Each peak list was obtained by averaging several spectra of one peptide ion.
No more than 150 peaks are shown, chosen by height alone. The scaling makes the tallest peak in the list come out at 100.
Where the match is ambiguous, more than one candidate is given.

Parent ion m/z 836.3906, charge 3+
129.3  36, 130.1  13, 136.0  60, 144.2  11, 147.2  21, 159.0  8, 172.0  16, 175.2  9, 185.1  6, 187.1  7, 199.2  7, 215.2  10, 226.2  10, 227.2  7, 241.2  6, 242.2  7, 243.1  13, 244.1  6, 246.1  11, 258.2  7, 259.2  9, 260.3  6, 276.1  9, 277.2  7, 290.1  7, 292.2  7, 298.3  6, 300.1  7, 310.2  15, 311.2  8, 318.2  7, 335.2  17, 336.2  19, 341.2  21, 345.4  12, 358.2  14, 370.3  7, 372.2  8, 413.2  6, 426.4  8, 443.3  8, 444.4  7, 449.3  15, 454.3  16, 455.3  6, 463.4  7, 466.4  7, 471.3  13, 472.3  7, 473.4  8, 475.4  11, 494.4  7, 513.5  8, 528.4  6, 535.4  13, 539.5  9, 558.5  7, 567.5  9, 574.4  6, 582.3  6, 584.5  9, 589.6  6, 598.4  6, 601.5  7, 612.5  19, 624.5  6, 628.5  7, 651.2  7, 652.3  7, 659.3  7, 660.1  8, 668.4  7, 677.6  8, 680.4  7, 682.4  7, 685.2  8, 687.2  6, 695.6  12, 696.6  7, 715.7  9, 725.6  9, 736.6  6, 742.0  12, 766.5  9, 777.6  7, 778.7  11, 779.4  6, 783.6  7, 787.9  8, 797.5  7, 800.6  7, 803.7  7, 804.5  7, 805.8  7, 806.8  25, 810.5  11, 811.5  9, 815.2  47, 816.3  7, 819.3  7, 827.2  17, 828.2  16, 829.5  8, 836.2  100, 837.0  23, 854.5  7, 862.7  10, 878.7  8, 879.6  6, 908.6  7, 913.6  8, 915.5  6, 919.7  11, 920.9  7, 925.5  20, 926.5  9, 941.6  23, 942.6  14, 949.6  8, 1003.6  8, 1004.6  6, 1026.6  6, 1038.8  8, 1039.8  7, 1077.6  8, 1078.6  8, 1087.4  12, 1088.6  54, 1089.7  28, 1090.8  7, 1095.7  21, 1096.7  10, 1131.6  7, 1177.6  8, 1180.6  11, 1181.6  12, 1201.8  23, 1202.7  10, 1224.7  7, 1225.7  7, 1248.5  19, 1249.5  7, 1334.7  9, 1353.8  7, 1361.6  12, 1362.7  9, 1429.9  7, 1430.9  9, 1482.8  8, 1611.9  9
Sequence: NGYGDYLIEEEEGLN[Deamidated]DHNVVVK
Estimated confidence: more likely than not, 80%
Also possible: NGYGDYLIEEEEGLNDHN[Deamidated]VVVK, less likely, 15%
Explained peaks (best match):
Y immonium: 136.0
y14++: 806.8
y10: 1095.7
y1: 147.2
y8: 925.5
b3: 335.2
b2: 172.0
y6: 695.6
y13++: 742.0
y3: 345.4
a2: 144.2
y16++: 919.7
y7: 810.5
y10 13C: 1096.7
y14: 1611.9
y8 13C: 926.5
y4-H2O: 426.4
y12++: 677.6
y13: 1482.8
y10-H2O: 1077.6
y11: 1224.7
b6-H2O: 652.3
y12: 1353.8
b20++: 1131.6
y5: 558.5
y4: 444.4
y6 13C: 696.6
b3-NH3: 318.2
y11 13C: 1225.7

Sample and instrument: Source species: Zea mays. MS2 fragmentation method: HCD. Expect fragment mass errors of up to 0.5 m/z.